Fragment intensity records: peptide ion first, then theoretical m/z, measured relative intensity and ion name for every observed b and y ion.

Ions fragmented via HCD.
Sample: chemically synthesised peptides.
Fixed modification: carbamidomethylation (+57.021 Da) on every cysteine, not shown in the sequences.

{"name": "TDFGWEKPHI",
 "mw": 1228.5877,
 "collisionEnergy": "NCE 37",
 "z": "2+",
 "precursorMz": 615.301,
 "peak_mz": [132.102, 217.082, 269.161, 364.150, 366.214, 421.172, 433.730, 494.309, 507.264, 623.351, 809.430, 866.452, 1013.520],
 "y": [38, 566, 494, 62, 1000, 74, 87, 188, 45, 260, 115, 327, 97],
 "ion": ["y1", "b2", "y2", "b3", "y3", "b4", "y7²⁺", "y4", "y8²⁺", "y5", "y6", "y7", "y8"]}

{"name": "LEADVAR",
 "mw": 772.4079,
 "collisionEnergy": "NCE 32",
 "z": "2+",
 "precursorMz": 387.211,
 "peak_mz": [175.119, 230.629, 243.134, 246.156, 266.148, 314.171, 345.224, 429.198, 460.251, 531.289, 660.331],
 "y": [245, 2, 218, 89, 2, 7, 576, 3, 166, 1000, 521],
 "ion": ["y1", "y4²⁺", "b2", "y2", "y5²⁺", "b3", "y3", "b4", "y4", "y5", "y6"]}

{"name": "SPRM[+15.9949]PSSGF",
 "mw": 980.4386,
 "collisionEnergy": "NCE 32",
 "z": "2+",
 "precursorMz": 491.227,
 "peak_mz": [166.086, 185.092, 223.108, 244.618, 293.144, 310.140, 336.660, 341.193, 380.176, 397.172, 408.687, 447.711, 488.229, 494.225, 585.281, 641.260, 672.313, 759.345, 797.361, 816.367, 894.414],
 "y": [1000, 53, 660, 166, 66, 126, 138, 90, 29, 12, 63, 104, 371, 106, 68, 13, 319, 366, 77, 418, 19],
 "ion": ["y1", "b2", "y2", "b4²⁺", "b5²⁺", "y3", "b6²⁺", "b3", "b7²⁺", "y4", "b8²⁺", "y8²⁺", "b4", "y5", "b5", "y6", "b6", "b7", "y7", "b8", "y8"]}

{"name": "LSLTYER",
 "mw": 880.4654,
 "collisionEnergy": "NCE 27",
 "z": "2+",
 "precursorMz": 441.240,
 "peak_mz": [175.119, 201.123, 284.640, 304.162, 314.207, 341.182, 415.255, 467.225, 568.273, 681.357, 768.389],
 "y": [101, 340, 9, 44, 9, 47, 15, 317, 803, 966, 1000],
 "ion": ["y1", "b2", "y4²⁺", "y2", "b3", "y5²⁺", "b4", "y3", "y4", "y5", "y6"]}

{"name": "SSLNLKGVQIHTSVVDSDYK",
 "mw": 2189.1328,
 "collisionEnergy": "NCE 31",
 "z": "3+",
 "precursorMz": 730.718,
 "peak_mz": [147.113, 175.071, 288.155, 310.176, 402.198, 425.203, 512.235, 515.282, 575.772, 589.338, 627.262, 639.862, 683.378, 726.330, 732.912, 774.389, 782.446, 799.467, 825.399, 838.436, 839.960, 894.978, 912.431, 927.526, 940.989, 952.000, 1008.542, 1013.479, 1022.521, 1040.610, 1150.537],
 "y": [338, 88, 113, 1000, 246, 47, 367, 192, 241, 221, 101, 204, 113, 143, 64, 319, 56, 95, 108, 371, 130, 141, 323, 184, 487, 230, 52, 464, 44, 197, 142],
 "ion": ["y1", "b2", "b3", "y2", "b4", "y3", "y4", "b5", "y10²⁺", "b11²⁺", "y5", "b12²⁺", "b13²⁺", "y6", "b14²⁺", "y14²⁺", "b15²⁺", "b8", "y7", "y15²⁺", "b16²⁺", "y16²⁺", "y8", "b9", "b18²⁺", "y17²⁺", "y18²⁺", "y9", "b19²⁺", "b10", "y10"]}

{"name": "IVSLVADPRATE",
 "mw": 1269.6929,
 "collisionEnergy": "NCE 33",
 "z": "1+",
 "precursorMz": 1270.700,
 "peak_mz": [213.160, 300.192, 413.276, 476.246, 512.344, 573.299, 698.408, 951.562, 971.516],
 "y": [7, 17, 7, 4, 4, 1000, 2, 7, 2],
 "ion": ["b2", "b3", "b4", "y4", "b5", "y5", "b7", "b9", "y9"]}

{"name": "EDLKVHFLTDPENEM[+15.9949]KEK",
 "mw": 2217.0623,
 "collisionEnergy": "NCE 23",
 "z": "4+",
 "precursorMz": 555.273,
 "peak_mz": [147.113, 245.077, 276.147, 358.161, 361.695, 397.689, 404.250, 435.229, 475.573, 491.771, 499.569, 510.737, 545.256, 568.250, 578.279, 599.809, 618.774, 620.977, 648.335, 658.672, 675.316, 680.328, 691.326, 697.014, 712.856, 722.383, 748.851, 769.878, 794.371],
 "y": [71, 62, 26, 9, 44, 139, 13, 60, 10, 38, 56, 1000, 15, 24, 47, 559, 175, 80, 44, 201, 158, 35, 41, 47, 76, 60, 87, 18, 54],
 "ion": ["y1", "b2", "y4²⁺", "b3", "b6²⁺", "y6²⁺", "y3", "b7²⁺", "b12³⁺", "b8²⁺", "y12³⁺", "y8²⁺", "y13³⁺", "y9²⁺", "y14³⁺", "b10²⁺", "y10²⁺", "y15³⁺", "b11²⁺", "y16³⁺", "y11²⁺", "y5", "b17³⁺", "y17³⁺", "b12²⁺", "b6", "y12²⁺", "b13²⁺", "y6"]}

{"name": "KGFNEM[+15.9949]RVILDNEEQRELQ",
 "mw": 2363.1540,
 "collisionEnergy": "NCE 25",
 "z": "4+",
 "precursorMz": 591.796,
 "peak_mz": [147.076, 260.160, 337.185, 521.593, 545.304, 546.287, 602.829, 659.327, 660.342, 673.363, 702.341, 717.364, 740.036, 746.027, 781.885, 802.405, 846.406],
 "y": [625, 92, 25, 37, 102, 163, 110, 79, 235, 240, 435, 448, 1000, 31, 273, 139, 63],
 "ion": ["y1", "y2", "y5²⁺", "b13³⁺", "y4", "b9²⁺", "b10²⁺", "b16³⁺", "b11²⁺", "y5", "b17³⁺", "b12²⁺", "b18³⁺", "y18³⁺", "b13²⁺", "y6", "b14²⁺"]}

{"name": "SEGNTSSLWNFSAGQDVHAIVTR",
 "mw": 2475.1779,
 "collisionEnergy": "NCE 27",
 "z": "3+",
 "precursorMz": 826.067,
 "peak_mz": [217.082, 276.167, 375.235, 388.146, 489.194, 548.299, 559.356, 627.333, 700.868, 757.889, 850.929, 907.471, 910.510, 950.987, 962.421, 994.503, 1045.027, 1095.591, 1130.559],
 "y": [445, 202, 359, 188, 310, 281, 323, 294, 384, 677, 1000, 202, 217, 499, 217, 539, 262, 323, 247],
 "ion": ["b2", "y2", "y3", "b4", "b5", "y10²⁺", "y5", "y12²⁺", "y13²⁺", "y14²⁺", "y15²⁺", "y16²⁺", "y8", "y17²⁺", "b9", "y18²⁺", "y19²⁺", "y10", "y21²⁺"]}

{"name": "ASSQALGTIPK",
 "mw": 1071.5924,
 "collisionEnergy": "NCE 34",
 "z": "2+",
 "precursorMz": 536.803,
 "peak_mz": [147.113, 159.076, 244.166, 246.108, 314.705, 357.250, 374.167, 414.253, 445.204, 457.769, 458.297, 515.319, 558.288, 615.310, 628.403, 699.440, 716.357, 827.499, 914.531, 1001.563],
 "y": [75, 159, 1000, 7, 11, 105, 68, 10, 51, 4, 33, 319, 34, 3, 310, 472, 4, 76, 110, 20],
 "ion": ["y1", "b2", "y2", "b3", "y6²⁺", "y3", "b4", "y8²⁺", "b5", "y9²⁺", "y4", "y5", "b6", "b7", "y6", "y7", "b8", "y8", "y9", "y10"]}

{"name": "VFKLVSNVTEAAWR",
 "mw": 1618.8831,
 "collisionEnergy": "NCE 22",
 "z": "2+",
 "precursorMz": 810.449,
 "peak_mz": [175.119, 247.144, 361.198, 375.239, 488.323, 503.272, 587.392, 632.315, 687.380, 733.363, 760.915, 832.431, 887.535, 946.474, 1033.506, 1132.575, 1245.659],
 "y": [168, 48, 88, 255, 521, 115, 538, 104, 514, 361, 106, 194, 104, 192, 1000, 549, 378],
 "ion": ["y1", "b2", "y2", "b3", "b4", "y4", "b5", "y5", "y12²⁺", "y6", "y13²⁺", "y7", "b8", "y8", "y9", "y10", "y11"]}

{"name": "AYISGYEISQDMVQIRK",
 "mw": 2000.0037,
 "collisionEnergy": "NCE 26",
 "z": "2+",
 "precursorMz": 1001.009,
 "peak_mz": [235.108, 303.214, 348.192, 416.298, 544.357, 643.425, 655.309, 755.390, 774.465, 783.901, 784.351, 827.417, 883.959, 889.492, 897.435, 965.491, 984.467, 1017.551, 1104.583, 1217.667, 1227.553, 1346.710, 1653.827],
 "y": [438, 377, 128, 123, 324, 274, 96, 123, 430, 430, 460, 831, 515, 257, 212, 134, 100, 279, 1000, 572, 146, 445, 131],
 "ion": ["b2", "y2", "b3", "y3", "y4", "y5", "b6", "y12²⁺", "y6", "y13²⁺", "b7", "y14²⁺", "y15²⁺", "y7", "b8", "y16²⁺", "b9", "y8", "y9", "y10", "b11", "y11", "y14"]}

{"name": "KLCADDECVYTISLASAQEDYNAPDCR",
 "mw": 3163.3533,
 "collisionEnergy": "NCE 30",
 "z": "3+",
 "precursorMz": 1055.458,
 "peak_mz": [175.119, 335.150, 450.177, 547.229, 618.266, 678.284, 732.309, 778.344, 895.373, 992.381, 1010.400, 1091.450, 1139.442, 1254.513, 1267.501, 1338.538, 1425.570, 1468.645, 1496.607],
 "y": [82, 785, 54, 1000, 389, 151, 220, 50, 264, 177, 307, 438, 276, 160, 269, 241, 267, 153, 78],
 "ion": ["y1", "y2", "y3", "y4", "y5", "b11²⁺", "y6", "b13²⁺", "y7", "b8", "y8", "b9", "y9", "b10", "y10", "y11", "y12", "b12", "y13"]}